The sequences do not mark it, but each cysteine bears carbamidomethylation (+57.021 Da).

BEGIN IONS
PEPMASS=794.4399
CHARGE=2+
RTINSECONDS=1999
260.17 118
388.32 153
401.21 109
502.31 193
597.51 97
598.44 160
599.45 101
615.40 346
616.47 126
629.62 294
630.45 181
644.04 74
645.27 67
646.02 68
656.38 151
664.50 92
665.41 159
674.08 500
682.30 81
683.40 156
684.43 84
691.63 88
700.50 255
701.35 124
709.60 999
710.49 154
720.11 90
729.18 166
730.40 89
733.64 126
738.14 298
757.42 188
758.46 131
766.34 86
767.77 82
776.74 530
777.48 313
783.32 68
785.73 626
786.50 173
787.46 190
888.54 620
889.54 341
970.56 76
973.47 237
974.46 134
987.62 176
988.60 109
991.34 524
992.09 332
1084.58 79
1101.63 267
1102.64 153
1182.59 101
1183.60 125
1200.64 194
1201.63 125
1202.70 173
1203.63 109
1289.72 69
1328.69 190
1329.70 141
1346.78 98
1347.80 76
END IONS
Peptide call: GIAGSTNVTGDQVKKL (firm)
Modified residues: none
Elemental formula: C67H118N20O24
Bond coverage: 11 of 15
Protein match: Fructose-1,6-bisphosphatase 1 (FBP1, P09467)
Location: 59-74
Taxon: Homo sapiens
Observed mass: 1586.865 Da
Assigned peaks: 709.60 [y14^2], 785.73 [precursor-18^2], 888.54 [y8], 674.08 [y13^2], 615.40 [y5], 889.54 [y8 iso1], 1101.63 [y10], 700.50 [b8 or y14-18^2], 973.47 [b11], 1200.64 [b13], 1328.69 [b14], 787.46 [y7], 987.62 [y9], 1202.70 [y11], 598.44 [y5-17], 683.40 [b8-17], 1102.64 [y10 iso1], 388.32 [y3], 974.46 [b11 iso1], 616.47 [y5 iso1], 1201.63 [b13 iso1], 1183.60 [b13-17], 260.17 [y2], 988.60 [y9 iso1], 1203.63 [y11 iso1], 1182.59 [b13-18], 1346.78 [y13], 597.51 [y5-18], 684.43 [b8-17 iso1], 682.30 [b8-18], 1347.80 [y13 iso1], 970.56 [y9-17], 1289.72 [y12], 783.32 [b9-18]

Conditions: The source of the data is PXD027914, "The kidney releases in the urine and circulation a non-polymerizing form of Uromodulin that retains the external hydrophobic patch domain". Material from Homo sapiens was analysed. Sample details: method: Orbitrap Fusion Lumos, chymotrypsin digest, CID. The protease used was chymotrypsin. Fragment ions were generated by CID. Fragments were measured at unit resolution, so match them within 0.5 m/z.